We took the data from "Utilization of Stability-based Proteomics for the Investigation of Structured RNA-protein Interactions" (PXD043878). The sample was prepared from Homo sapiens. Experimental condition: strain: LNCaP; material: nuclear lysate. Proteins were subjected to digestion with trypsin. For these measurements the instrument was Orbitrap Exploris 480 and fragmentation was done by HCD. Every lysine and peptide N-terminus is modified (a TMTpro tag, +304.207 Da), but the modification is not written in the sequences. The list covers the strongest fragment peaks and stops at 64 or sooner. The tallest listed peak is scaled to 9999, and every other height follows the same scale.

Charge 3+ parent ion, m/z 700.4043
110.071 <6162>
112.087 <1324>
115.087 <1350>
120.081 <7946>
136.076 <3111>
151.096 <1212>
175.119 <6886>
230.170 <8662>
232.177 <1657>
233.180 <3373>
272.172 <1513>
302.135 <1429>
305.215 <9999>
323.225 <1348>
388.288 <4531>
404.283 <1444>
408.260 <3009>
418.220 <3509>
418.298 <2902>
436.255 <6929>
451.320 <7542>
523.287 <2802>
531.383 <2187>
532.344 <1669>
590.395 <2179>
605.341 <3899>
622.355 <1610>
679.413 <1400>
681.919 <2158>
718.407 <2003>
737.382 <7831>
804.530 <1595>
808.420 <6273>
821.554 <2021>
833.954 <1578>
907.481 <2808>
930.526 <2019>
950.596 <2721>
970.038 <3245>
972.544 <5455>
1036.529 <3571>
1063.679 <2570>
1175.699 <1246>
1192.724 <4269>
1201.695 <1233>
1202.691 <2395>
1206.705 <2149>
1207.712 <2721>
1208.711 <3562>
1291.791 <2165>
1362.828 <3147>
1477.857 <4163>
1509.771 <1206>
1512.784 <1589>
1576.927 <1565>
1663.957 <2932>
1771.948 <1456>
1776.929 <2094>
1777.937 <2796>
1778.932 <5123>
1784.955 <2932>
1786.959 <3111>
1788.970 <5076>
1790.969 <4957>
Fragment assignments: y1 +K at 451.32 | y4 +TLR at 821.55 | y5 +E at 950.60 | y6 +I at 1063.68 | y6^2 at 532.34 | y7 +E at 1192.72 | y8 +V at 1291.79 | y9 +A at 1362.83 | y9^2 at 681.92 | y10 +D at 1477.86 | y11 +V at 1576.93 | y12 +S at 1663.96 | b1 +M at 436.26 | b2 +S at 523.29 | b3 +V at 622.36 | b4 +D at 737.38 | b5 +A at 808.42 | b6 +V at 907.48 | b7 +E at 1036.53 | y2-NH3 at 590.40 | y4-NH3 at 804.53 | y7-NH3 at 1175.70 | a1 at 408.26 | SVD internal at 302.14 | immonium R-NH3 at 112.09 | tag ion at 305.22
Top hit: MSVDAVEIETLRK
Confidence: 99%
Modifications: only the fixed ones; Mass error: -2.0 ppm; Share of listed intensity explained: 43%; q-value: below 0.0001; From protein: General transcription factor II-I (GTF2I, P78347); Residues: 102-114; Residues the ladder does not order: T10-R12